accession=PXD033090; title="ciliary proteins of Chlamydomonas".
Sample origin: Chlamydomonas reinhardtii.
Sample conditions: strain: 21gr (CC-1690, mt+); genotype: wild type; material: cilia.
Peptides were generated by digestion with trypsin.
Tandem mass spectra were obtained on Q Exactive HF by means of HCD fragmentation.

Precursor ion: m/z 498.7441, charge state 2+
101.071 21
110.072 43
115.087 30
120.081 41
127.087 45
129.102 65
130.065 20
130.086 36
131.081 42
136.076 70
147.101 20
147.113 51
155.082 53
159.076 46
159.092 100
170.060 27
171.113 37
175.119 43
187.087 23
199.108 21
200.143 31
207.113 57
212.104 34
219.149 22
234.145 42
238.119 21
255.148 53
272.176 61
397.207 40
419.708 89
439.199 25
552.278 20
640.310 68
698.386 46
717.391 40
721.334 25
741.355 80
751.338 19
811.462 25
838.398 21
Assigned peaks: 159.092 = W immonium, 419.708 = y7^2, 741.355 = y6, 136.076 = Y immonium, 640.310 = y5, 129.102 = y1-H2O, 155.082 = int GP, 147.113 = y1, 159.076 = b2, 127.087 = int GP-CO, 131.081 = a2, 234.145 = y2, 397.207 = y3, 171.113 = int PT-CO, 130.086 = y1-NH3, 238.119 = b3-H2O, 199.108 = int PT
Top candidate: TGPTGWYSK
Estimated probability: 99%
Not ruled out: none in contention
Chemical formula: C46H65N11O14
Explained intensity: 55%
Bonds covered: 6 of 8
Organism: Chlamydomonas reinhardtii
Order not fixed by the main ion series: T1-G2, G5-W6